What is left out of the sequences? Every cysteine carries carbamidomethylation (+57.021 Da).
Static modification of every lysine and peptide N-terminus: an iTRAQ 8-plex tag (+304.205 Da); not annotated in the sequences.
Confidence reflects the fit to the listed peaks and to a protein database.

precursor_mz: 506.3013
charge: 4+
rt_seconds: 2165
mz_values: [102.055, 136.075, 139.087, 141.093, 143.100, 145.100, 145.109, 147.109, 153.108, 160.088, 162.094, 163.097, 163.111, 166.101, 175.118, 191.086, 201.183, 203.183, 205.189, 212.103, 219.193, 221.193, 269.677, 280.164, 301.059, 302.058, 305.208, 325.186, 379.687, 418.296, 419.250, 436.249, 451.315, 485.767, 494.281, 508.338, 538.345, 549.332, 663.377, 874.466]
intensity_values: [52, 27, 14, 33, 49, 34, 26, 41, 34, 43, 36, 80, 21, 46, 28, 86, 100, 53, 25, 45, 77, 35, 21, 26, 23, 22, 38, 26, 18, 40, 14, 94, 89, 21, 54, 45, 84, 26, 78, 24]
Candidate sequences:
1. MLNPNLAAIELSK	almost certain
Mods: only the fixed ones
Chemical formula: C76[13C]14H156N22[15N]2O25S
Error: -2.2 ppm
Intensity explained: 31%
Backbone bonds with an ion: 6 of 12
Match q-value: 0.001
Organism: Microcystis aeruginosa
Labelled peaks: {"102.055": "immonium E", "269.677": "y_2++", "305.208": "whole tag", "325.186": "int. LNP", "436.249": "b_1", "451.315": "y_1", "538.345": "y_2", "549.332": "b_2", "663.377": "b_3", "874.466": "b_5"}

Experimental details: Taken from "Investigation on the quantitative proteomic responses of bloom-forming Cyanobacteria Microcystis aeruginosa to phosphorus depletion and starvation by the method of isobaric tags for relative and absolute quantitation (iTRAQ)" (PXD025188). This one is from Microcystis aeruginosa. Recorded for this sample: strain: FACHB-905; material: cells; medium: BG-11 with varied phosphorus; time: 7 days; mixed conditions: phosphorus 5.4 mg/L (2 replicates), 0.054 mg/L (3 replicates), 0 mg/L (3 replicates); fraction: SCX fraction 5. Digestion: trypsin. MS instrument: Q Exactive HF | fragmentation: HCD.